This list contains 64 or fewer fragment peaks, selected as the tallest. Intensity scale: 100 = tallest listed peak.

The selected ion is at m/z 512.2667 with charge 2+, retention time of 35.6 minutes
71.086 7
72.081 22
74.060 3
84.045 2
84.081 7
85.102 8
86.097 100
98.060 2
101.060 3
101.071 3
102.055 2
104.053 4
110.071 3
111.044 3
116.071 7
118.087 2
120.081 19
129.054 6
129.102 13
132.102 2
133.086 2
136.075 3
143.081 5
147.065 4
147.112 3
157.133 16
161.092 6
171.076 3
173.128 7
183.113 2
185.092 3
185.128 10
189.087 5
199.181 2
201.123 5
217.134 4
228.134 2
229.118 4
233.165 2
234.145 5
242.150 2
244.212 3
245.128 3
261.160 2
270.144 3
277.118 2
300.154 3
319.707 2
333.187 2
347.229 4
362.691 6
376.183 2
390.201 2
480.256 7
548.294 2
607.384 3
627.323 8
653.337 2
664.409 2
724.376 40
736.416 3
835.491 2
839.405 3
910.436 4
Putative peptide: IADPFFRSA - almost certain
Formula: C48H70N12O13 | Calculated monoisotopic mass: 1022.5185 Da | Precursor error: +0.3 ppm | Bond coverage: 6 of 8 | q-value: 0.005 | Observed mass: 1022.519 Da | Order not fixed by the main ion series: R7-A9
Peaks accounted for: 86.097 [imm. L/I], 120.081 [imm. F], 157.133 [a2], 185.128 [b2], 217.134 [internal PF-CO], 245.128 [internal PF], 300.154 [b3], 333.187 [y3], 362.691 [y6^2], 480.256 [y4], 548.294 [internal PFFR], 627.323 [y5], 724.376 [y6], 839.405 [y7], 910.436 [y8]

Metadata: Sample origin: Homo sapiens. Conditions of this sample: material: kidney tumour tissue; clinical group: renal cell carcinoma; extract: HLA class I immunopeptides (W6/32 immunoprecipitation); fraction: 5. Take into account that no protease digestion was applied to these peptides. Measurements were performed with Q Exactive HF as the instrument.